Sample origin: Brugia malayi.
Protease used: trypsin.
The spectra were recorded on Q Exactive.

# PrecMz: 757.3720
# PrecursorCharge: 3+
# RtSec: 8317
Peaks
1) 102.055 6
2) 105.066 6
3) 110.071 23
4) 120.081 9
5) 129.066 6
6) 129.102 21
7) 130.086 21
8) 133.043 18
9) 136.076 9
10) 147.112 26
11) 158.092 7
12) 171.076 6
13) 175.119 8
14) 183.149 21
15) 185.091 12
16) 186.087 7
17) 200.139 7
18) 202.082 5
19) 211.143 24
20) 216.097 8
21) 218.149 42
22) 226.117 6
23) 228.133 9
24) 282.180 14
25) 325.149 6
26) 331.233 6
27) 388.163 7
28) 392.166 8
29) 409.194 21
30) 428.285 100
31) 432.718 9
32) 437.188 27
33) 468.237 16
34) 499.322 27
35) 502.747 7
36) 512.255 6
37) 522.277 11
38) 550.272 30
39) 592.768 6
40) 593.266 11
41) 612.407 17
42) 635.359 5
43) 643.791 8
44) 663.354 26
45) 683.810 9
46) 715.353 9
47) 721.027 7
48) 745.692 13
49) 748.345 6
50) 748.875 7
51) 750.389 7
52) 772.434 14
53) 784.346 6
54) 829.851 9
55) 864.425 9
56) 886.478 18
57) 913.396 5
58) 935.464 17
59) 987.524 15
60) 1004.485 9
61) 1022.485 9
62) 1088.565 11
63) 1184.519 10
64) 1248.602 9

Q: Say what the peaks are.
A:
147.112	y1+
218.149	y2+
331.233	y3+
428.285	y4+
499.322	y5+
612.407	y6+
772.434	y7+
886.478	y8+
987.524	y9+
1088.565	y10+
1248.602	y11+
186.087	b2+
437.188	b4+
550.272	b5+
663.354	b6+
750.389	b7+
864.425	b8+
432.718	b8++
935.464	b9+
468.237	b9++
829.851	b15++
129.102	y1-H2O+
130.086	y1-NH3+
200.139	y2-H2O+
1004.485	b10-H2O+
502.747	b10-H2O++
683.810	b13-H2O++
913.396	b17-NH3++
158.092	a2+
409.194	a4+
522.277	a5+
635.359	a6+
183.149	int(PL-CO)
202.082	int(SN)
211.143	int(PL)
216.097	int(TN)
282.180	int(LAP)
388.163	int(NC(+57.02)L)
110.071	imm H
133.043	imm C(cam)

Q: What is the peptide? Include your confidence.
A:
  ANNHIISNASC(+57.02)TTNC(+57.02)LAPLAK 0.99

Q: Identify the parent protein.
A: Glyceraldehyde-3-phosphate dehydrogenase (G3PD, P48812), residues 147 to 167; the same sequence is also encoded elsewhere (other genes: 2).

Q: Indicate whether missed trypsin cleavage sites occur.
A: No missed sites.

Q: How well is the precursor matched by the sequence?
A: With a calculated m/z of 757.3721, the error comes to -0.1 ppm.

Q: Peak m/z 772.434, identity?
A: The signal at m/z 772.434 corresponds to y7+, namely the last 7 residues (CLAPLAK), charge 1+.